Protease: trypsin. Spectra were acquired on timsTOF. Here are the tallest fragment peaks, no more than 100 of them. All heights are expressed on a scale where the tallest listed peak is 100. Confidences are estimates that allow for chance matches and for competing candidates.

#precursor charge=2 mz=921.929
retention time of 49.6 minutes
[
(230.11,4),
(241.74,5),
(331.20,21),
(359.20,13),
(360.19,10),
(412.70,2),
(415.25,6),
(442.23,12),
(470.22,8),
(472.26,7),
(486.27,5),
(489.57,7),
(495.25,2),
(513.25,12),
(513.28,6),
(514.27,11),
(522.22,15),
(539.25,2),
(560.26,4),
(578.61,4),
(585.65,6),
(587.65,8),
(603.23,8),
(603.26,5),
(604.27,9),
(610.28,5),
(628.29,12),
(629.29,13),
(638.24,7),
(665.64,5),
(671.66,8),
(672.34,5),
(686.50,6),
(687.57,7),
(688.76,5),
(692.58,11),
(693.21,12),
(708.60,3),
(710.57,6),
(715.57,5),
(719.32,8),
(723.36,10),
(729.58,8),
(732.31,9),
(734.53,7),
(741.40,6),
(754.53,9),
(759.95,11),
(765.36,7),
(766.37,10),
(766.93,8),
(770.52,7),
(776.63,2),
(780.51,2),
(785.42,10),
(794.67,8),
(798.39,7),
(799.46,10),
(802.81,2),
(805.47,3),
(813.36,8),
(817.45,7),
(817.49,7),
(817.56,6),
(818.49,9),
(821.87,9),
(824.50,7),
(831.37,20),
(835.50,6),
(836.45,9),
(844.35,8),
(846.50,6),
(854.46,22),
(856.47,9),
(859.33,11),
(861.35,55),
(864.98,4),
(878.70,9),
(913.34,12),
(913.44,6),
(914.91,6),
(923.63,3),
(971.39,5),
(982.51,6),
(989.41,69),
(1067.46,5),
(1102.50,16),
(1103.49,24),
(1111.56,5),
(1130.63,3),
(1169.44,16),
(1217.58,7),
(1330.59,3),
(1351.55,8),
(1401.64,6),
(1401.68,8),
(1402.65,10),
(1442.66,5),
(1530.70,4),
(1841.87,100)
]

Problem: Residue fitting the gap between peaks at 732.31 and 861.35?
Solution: Observed 129.04, residue mass 129.04, matched to glutamate (E).

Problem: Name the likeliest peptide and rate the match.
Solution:
1) AIEQADLLQEEDESPR: 90%

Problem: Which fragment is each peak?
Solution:
359.20  y3
442.23  b4
495.25  b5-18
603.26  y5
610.28  b6-18
628.29  b6
723.36  b7-18
732.31  y6
765.36  y13^2
836.45  b8-18
854.46  b8
861.35  y7
913.44  parent-17^2
971.39  y8-18
982.51  b9
989.41  y8
1102.50  y9
1111.56  b10
1330.59  y11
1401.64  y12
1402.65  y12 isotope